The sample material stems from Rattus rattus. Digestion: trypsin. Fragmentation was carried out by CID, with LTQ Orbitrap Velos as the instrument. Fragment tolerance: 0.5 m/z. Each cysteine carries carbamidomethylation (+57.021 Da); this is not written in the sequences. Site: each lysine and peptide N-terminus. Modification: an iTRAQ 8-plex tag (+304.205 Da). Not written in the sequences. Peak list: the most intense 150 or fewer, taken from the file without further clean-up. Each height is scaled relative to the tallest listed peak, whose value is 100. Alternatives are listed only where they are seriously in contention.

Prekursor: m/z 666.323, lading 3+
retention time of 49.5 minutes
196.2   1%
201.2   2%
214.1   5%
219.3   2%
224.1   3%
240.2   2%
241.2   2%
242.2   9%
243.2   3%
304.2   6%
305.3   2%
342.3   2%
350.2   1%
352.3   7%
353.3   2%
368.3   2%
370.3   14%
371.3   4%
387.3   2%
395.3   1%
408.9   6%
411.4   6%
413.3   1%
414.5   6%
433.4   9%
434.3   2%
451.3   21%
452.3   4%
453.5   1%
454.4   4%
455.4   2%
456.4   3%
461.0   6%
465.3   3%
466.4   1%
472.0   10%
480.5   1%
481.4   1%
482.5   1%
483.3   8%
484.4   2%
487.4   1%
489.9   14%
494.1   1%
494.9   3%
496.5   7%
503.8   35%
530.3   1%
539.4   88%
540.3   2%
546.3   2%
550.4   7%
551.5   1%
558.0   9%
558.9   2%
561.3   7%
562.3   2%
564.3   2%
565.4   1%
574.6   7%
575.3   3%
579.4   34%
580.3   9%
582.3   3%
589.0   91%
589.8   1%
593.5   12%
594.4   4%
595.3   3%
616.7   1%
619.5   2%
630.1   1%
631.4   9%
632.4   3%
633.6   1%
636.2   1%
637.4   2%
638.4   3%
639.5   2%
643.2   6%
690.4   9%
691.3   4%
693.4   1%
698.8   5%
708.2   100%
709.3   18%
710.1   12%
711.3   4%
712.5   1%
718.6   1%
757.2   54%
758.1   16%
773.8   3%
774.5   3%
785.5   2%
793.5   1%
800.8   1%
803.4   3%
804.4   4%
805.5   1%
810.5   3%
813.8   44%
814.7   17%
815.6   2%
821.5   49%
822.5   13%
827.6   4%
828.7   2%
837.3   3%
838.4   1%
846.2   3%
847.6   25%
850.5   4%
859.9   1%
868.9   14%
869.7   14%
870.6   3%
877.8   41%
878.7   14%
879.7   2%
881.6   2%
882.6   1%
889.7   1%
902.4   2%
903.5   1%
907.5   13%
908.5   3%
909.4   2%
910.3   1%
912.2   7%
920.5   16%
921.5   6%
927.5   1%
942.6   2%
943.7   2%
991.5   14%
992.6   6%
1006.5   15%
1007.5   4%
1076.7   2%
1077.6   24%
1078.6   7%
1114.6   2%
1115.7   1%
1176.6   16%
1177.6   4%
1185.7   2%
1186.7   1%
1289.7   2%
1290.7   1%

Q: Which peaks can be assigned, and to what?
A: 304.2 y2 +ER, 451.3 y3 +M(+15.99), 579.4 y4 +Q, 708.2 y5 +E, 821.5 y6 +L, 920.5 y7 +V, 461.0 y7²⁺, 991.5 y8 +A, 496.5 y8²⁺, 433.4 b1 +Q, 690.4 b3 +QE, 850.5 b4 +C, 907.5 b5 +G, 1006.5 b6 +V, 503.8 b6²⁺, 1077.6 b7 +A, 539.4 b7²⁺, 1176.6 b8 +V, 589.0 b8²⁺, 847.6 b12²⁺, 803.4 y6-H2O, 804.4 y6-NH3, 434.3 b1 iso1, 452.3 y3 iso1, 580.3 y4 iso1, 709.3 y5 iso1, 805.5 y6-NH3 iso1, 908.5 b5 iso1, 921.5 y7 iso1, 992.6 y8 iso1, 1007.5 b6 iso1, 1078.6 b7 iso1, 1177.6 b8 iso1

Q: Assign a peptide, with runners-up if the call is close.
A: QQECGVAVLEQM(+15.99)ER, fairly high, 90%

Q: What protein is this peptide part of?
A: Evolutionarily conserved signaling intermediate in Toll pathway, mitochondrial (Ecsit, Q5XIC2, Rattus norvegicus), residues 156 to 169.

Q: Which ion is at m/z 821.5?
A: The peak at m/z 821.5 belongs to y6, i.e. the last 6 residues (LEQMER), charge 1+.

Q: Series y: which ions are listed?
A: y2, y3, y4, y5, y6, y7 and y8.

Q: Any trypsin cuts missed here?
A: No missed sites.